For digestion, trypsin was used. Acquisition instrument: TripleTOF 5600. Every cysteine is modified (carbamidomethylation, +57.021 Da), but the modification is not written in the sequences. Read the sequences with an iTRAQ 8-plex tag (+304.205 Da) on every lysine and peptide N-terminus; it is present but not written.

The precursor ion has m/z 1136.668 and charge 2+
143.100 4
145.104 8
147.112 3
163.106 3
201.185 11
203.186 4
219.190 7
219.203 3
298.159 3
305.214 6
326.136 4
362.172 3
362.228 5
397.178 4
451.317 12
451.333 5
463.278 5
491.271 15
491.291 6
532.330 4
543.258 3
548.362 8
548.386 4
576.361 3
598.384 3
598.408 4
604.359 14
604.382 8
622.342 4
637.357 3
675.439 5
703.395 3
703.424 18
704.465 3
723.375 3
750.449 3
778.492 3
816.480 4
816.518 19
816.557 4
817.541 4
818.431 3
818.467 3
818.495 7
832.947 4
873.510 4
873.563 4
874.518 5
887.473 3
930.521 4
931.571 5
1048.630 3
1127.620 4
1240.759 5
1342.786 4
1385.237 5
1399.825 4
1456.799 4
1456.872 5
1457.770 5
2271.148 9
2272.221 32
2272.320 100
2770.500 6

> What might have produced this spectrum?
GEIVIGGPNVTLGYFK (confidence 0.99)

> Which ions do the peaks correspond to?
305.21 [whole tag]; 362.23 [b1]; 451.32 [y1]; 463.28 [a2]; 491.27 [b2]; 576.36 [a3]; 598.38 [y2]; 604.36 [b3]; 703.42 [b4]; 816.52 [b5]; 818.47 [y4]; 931.57 [y5]; 1342.79 [y9]; 1456.80 [y11]; 2272.32 [precursor]

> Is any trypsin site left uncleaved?
Missed cleavages: none.

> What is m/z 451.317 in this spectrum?
The signal at m/z 451.317 corresponds to y1, namely the last residue (K), charge 1+.

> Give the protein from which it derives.
AMP-dependent synthetase/ligase domain-containing protein (Ahy_A07g035595, A0A445CEB1), residues 507 to 522; number of other genes with the same peptide: 1.

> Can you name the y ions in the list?
y1, y2, y4, y5, y9 and y11.